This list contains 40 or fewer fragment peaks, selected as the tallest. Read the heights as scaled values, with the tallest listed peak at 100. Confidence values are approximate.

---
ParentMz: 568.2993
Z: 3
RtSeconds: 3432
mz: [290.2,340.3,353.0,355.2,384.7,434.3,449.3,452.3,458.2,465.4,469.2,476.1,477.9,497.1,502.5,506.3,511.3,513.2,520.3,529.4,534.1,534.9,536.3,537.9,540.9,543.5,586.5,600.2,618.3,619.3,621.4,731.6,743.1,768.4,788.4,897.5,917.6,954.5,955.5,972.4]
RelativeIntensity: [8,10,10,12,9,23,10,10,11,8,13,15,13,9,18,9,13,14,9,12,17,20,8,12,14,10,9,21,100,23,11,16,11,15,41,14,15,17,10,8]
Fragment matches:
y3 +WTK	434.3
y6 +IAL	731.6
y7 +G	788.4
y8 +E	917.6
b2 +EC[Carbamidomethyl]	290.2
b8²⁺	458.2
b9 +G	972.4
y4-H2O	529.4
b4-H2O	513.2
b7-H2O	768.4
b8-H2O	897.5
b8-H2O²⁺	449.3
b9-H2O	954.5
b9-H2O²⁺	477.9
y10²⁺ or b10²⁺	543.5
y5 or b5	618.3
b9-H2O 13C	955.5
Putative IDs: {"EC[Carbamidomethyl]KISPAEGIALWTK": 0.99}
Modifications: carbamidomethylation on C2
Chemical formula: C76H123N19O23S
Calculated mass: 1701.8760 Da
Share of listed intensity explained: 54%
Bond coverage: 5 of 14
Observed mass: 1701.876 Da
Order not shown by the fragments: E1-C2, K3-A7, I10-L12, W13-K15

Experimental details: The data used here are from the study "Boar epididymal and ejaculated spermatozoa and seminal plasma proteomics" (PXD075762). Sample species: Sus scrofa domesticus. Digestion protease: trypsin. Setup: LTQ Orbitrap Velos, CID. Fragment m/z values are accurate only to about 0.5.